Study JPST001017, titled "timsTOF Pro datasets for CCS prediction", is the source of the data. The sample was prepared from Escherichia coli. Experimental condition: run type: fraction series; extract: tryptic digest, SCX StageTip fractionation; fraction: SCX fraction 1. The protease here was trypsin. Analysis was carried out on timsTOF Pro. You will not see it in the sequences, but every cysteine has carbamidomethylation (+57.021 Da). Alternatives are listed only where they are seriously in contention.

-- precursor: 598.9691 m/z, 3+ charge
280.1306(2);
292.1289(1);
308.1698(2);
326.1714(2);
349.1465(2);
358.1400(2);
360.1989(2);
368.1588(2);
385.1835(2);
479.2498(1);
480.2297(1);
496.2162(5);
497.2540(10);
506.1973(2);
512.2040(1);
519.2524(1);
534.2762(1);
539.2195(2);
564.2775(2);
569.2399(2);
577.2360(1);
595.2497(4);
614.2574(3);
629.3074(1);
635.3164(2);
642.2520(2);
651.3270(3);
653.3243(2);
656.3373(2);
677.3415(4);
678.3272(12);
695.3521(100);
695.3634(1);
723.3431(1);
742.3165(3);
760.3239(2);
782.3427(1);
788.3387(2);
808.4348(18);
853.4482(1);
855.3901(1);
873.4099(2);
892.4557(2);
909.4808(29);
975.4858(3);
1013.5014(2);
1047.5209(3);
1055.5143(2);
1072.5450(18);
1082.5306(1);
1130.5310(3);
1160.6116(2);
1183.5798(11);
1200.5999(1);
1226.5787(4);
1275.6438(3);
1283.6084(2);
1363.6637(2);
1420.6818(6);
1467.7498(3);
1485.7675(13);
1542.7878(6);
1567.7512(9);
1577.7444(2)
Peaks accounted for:
| m/z | ion |
|---|---|
| 360.1989 | y3 |
| 497.2540 | y4 |
| 695.3521 | y6 |
| 808.4348 | y7 |
| 909.4808 | y8 |
| 1072.5450 | y9 |
| 1200.5999 | y10 |
| 1363.6637 | y11 |
| 1420.6818 | y12 |
| 1567.7512 | y13 |
| 723.3431 | b6 |
| 480.2297 | y4-NH3 |
| 677.3415 | y6-H2O |
| 678.3272 | y6-NH3 |
| 892.4557 | y8-NH3 |
| 1055.5143 | y9-NH3 |
| 1183.5798 | y10-NH3 |
| 1082.5306 | b9-H2O |
| 349.1465 | int(GYQ) |
| 368.1588 | int(FGY) |
| 496.2162 | int(FGYQ) |
Top candidate: NIFGYQYTIPTHQGR
Match confidence: high, 99%
Competing matches: -
Modifications: none; Formula: C82H119N23O23; Precursor error: +0.3 ppm; Intensity explained: 70%; Bond coverage: 10 of 14; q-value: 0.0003; Protein: Tryptophanase (tnaA, Q8XB34); Residues: 89-103; Organism: Escherichia coli